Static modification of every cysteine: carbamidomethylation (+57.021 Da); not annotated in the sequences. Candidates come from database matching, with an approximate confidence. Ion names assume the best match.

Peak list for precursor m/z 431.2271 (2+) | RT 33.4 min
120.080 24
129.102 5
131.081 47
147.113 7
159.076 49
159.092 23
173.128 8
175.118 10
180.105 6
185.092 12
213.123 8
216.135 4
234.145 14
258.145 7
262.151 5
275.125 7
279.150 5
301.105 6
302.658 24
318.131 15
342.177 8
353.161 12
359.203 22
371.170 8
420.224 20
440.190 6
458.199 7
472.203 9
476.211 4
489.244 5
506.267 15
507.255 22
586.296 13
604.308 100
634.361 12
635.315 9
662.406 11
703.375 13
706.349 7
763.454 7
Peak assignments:
147.11: y1 +K
234.15: y2 +S
420.22: y3 +W
507.26: y4 +S
604.31: y5 +P
302.66: y5(2+)
703.38: y6 +V
159.08: b2 +SA
258.15: b3 +V
129.10: y1-18
216.14: y2-18
489.24: y4-18
586.30: y5-18
131.08: a2
185.09: int PS
353.16: int PSW-18
371.17: int PSW
159.09: W immonium
Putative peptide: SAVPSWSK (near certain)
Monoisotopic mass: 860.4392 Da | Mass error: +0.5 ppm | Share of listed intensity explained: 65% | Source protein: Serine/threonine-protein phosphatase 2A activator (PTPA, Q15257) | Species: Homo sapiens | Cleavage: one end was not made by the enzyme

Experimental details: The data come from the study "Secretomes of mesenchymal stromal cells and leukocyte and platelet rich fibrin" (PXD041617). The sample derives from Homo sapiens. The sample: material: L-PRF conditioned medium; extract: conditioned medium, 3 kDa ultrafiltration. The peptides come from proteins digested with trypsin. Acquired on LTQ Orbitrap Elite with HCD.